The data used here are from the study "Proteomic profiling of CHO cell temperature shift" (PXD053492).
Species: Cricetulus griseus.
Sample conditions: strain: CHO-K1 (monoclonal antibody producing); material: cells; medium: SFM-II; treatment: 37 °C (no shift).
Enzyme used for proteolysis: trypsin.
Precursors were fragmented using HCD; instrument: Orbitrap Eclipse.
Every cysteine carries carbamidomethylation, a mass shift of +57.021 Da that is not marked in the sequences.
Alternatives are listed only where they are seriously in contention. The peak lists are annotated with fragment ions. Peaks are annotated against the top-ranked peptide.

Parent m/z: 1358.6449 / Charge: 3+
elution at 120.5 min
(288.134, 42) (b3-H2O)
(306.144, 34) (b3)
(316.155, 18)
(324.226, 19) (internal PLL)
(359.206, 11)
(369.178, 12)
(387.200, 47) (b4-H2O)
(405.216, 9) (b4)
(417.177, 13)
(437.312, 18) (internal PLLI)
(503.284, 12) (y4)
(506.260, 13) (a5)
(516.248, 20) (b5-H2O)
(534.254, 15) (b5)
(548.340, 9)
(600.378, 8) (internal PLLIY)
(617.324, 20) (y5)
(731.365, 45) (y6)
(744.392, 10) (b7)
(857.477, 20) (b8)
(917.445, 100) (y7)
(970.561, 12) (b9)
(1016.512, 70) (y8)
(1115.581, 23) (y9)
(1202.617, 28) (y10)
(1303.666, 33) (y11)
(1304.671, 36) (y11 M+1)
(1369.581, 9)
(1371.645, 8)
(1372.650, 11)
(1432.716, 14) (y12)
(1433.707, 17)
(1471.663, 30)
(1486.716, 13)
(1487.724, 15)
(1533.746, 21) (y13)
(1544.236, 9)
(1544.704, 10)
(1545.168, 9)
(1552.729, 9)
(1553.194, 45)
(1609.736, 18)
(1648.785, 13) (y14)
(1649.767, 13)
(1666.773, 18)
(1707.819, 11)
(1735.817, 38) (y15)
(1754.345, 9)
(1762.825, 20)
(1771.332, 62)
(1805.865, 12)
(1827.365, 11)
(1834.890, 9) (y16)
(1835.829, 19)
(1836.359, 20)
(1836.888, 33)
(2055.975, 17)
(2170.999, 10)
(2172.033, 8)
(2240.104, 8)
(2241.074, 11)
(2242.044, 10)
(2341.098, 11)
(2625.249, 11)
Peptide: AFSVEPLLIYPTHYTGDDGYVSDTETSVVWNNEQVK
Conf.: confident
Mods: none | Calculated mass: 4072.9218 Da | Mass error: -2.2 ppm | Share of listed intensity explained: 56% | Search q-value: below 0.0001